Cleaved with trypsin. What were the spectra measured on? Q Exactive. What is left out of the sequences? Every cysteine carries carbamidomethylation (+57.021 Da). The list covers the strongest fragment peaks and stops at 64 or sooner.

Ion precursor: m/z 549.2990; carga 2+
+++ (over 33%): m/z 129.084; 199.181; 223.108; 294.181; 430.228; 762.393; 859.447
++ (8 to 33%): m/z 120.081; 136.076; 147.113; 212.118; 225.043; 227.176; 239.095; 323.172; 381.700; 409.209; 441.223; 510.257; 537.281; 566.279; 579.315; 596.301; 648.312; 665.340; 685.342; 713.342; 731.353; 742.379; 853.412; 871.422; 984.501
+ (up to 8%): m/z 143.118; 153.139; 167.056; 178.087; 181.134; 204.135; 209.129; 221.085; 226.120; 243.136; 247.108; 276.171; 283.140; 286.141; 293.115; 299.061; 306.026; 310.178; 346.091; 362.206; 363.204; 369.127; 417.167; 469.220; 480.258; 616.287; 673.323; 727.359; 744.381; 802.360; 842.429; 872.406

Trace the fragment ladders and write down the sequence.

Precursor m/z 549.2990 at 2+ works out to 1096.583 Da neutral mass.

The y ladder begins at 19.018 (water plus a proton) and is read from the C-terminus:
y1 147.113: +128.095 = K
y2 294.181: +147.068 = F
y3 409.209: +115.028 = D
y5 579.315: +170.106 = possibly A + V, or G + L/I
y6 742.379: +163.064 = Y
y7 871.422: +129.043 = E
y8 984.501: +113.079 = L/I
Remainder from the last y ion to MH+: 113.09 = L/I

Partial sequence: LLEY{170.106}DFK. L is written for L/I.

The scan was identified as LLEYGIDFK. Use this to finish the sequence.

Gap 170.106 -> GI (170.106)
Its calculated mass is 1096.580 Da, and the precursor gives 1096.583.

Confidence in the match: 99%
Peak assignments: a2+ = 199.18 | y2+ = 294.18 | imm. Y = 136.08 | imm. F = 120.08 | y7+ = 871.42 | y1+ = 147.11 | y6+ = 742.38 | b2+ = 227.18 | y5+ = 579.32 | y3+ = 409.21 | y7-H2O+ = 853.41 | y8+ = 984.50 | y2-H2O+ = 276.17 | int GID = 286.14